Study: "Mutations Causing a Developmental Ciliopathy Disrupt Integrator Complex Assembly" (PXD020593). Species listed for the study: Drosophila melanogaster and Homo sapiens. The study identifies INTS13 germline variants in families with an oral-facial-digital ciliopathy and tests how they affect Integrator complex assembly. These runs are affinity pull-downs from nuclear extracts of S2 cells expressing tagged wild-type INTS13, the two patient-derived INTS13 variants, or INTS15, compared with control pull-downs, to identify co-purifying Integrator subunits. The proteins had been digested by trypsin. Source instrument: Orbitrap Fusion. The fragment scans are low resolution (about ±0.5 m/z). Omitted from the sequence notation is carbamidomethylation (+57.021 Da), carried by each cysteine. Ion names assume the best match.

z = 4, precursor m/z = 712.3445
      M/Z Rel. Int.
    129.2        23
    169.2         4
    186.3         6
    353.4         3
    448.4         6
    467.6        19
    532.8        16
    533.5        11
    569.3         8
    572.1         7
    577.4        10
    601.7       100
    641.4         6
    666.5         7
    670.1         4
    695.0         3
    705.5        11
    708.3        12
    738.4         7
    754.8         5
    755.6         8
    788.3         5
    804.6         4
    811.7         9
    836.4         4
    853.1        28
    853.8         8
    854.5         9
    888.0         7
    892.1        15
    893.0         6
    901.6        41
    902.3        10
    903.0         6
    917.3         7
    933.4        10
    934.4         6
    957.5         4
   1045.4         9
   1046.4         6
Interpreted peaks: [(577.4, "y5"), (836.4, "y7"), (933.4, "y8"), (467.6, "y8²⁺"), (532.8, "y9²⁺"), (705.5, "y12²⁺"), (754.8, "y13²⁺"), (804.6, "y14²⁺"), (853.1, "y15²⁺"), (901.6, "y16²⁺"), (601.7, "y16³⁺"), (811.7, "y21³⁺"), (788.3, "b7"), (917.3, "b8"), (1045.4, "b9"), (892.1, "b16²⁺"), (957.5, "b17²⁺"), (934.4, "y8 13C")]
Potential peptides:
* ANTKDEEEKPPVVETDMPMKESVSR, 0.99
PTMs: none | Monoisotopic mass: 2845.3474 Da | Precursor mass error: +0.5 ppm | Explained intensity: 64% | Bond coverage: 12 of 24 | Species: Drosophila melanogaster | Measured neutral mass: 2845.349 Da | Residues whose order the peaks leave open: A1-K4, D5-E7, E14-D16, M19-K20, E21-R25